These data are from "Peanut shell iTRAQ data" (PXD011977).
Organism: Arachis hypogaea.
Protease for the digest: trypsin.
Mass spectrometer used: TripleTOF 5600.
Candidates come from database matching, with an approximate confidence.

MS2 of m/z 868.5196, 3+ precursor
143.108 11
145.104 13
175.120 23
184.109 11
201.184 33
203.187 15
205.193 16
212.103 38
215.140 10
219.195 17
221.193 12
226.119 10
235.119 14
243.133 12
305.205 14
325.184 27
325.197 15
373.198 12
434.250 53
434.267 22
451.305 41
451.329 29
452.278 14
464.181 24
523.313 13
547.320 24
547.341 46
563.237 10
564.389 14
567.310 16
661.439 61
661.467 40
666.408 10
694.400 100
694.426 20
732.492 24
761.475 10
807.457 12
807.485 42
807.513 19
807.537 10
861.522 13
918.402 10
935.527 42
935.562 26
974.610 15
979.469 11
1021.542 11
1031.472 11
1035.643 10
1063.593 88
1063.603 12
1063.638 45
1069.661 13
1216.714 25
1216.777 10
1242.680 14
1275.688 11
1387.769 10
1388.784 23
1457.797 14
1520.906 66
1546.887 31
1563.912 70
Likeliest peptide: (itraq8)-EIFLQQPNLLELEAPIK(itraq8), secure
Modifications: an iTRAQ 8-plex tag on the N-terminus and an iTRAQ 8-plex tag on K17; Molecular formula: C107[13C]14H199N27[15N]2O33; Backbone bonds with an ion: 12 of 16; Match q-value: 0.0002; Observed mass: 2602.537 Da; Order taken from the database: P7-L9, L10-E11, I16-K17
Annotated peaks: [(325.18, "internal-PNL"), (434.25, "b1"), (547.34, "b2"), (564.39, "y2"), (567.31, "internal-PNLLE"), (661.47, "y3"), (666.41, "a3"), (694.40, "b3"), (732.49, "y4"), (807.49, "b4"), (861.52, "y5"), (935.56, "b5"), (974.61, "y6"), (1063.60, "b6"), (1216.71, "y8"), (1387.77, "b9")]